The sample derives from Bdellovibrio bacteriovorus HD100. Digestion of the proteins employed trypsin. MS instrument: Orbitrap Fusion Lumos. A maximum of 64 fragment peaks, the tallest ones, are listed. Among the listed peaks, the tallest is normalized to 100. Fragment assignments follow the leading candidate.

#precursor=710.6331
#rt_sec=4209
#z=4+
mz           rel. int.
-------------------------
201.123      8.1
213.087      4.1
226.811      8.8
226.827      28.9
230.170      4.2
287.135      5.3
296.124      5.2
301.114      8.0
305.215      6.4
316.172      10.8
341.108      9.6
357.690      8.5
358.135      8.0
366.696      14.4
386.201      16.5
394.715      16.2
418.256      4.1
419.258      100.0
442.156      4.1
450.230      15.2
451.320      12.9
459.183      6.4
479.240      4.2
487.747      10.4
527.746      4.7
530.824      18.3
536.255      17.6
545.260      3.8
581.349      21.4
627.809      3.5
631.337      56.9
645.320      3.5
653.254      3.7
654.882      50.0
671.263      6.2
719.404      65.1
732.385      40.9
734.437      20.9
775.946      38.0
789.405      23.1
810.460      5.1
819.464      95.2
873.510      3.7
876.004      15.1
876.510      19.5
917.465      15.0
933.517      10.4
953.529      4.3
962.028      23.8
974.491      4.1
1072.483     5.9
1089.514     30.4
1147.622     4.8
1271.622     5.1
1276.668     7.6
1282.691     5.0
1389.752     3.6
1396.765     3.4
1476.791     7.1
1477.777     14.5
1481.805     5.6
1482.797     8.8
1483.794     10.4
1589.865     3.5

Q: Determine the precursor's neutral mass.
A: 2838.503 Da, the result of (m/z minus 1.00728) times 4.

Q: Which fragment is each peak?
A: y1 at 451.320, y4 at 734.437, y7^2 at 530.824, y8^2 at 581.349, y9^2 at 654.882, y10^2 at 719.404, y11^2 at 775.946, y12^2 at 819.464, y13^2 at 876.004, y14^2 at 933.517, y15^2 at 962.028, b1 at 419.258, b3 at 631.337, b4 at 732.385, b5 at 789.405, b6 at 917.465, b7 at 974.491, b8 at 1089.514, y5-17 at 873.510, y12-18^2 at 810.460, b8-17 at 1072.483, b10-18 at 1271.622, internal-IS at 201.123, internal-PD at 213.087, internal-TGQ at 287.135, internal-QGD at 301.114, internal-GQGD at 358.135, whole tag at 305.215, y13^2 iso1 at 876.510

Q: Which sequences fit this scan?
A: (tmtpro)-NPDTGQGDISIEFTGLRPGEK(tmtpro)
Match confidence: 99%

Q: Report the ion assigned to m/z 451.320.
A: The ion observed at m/z 451.320 is y1. It represents the last residue (K), charge 1+.

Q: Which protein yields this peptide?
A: Nucleotide sugar epimerase/dehydratase (wbpM, Q6MMD5), residues 541 to 561.

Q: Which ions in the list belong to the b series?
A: b1, b3, b4, b5, b6, b7 and b8.

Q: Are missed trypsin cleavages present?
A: Missed sites: 0.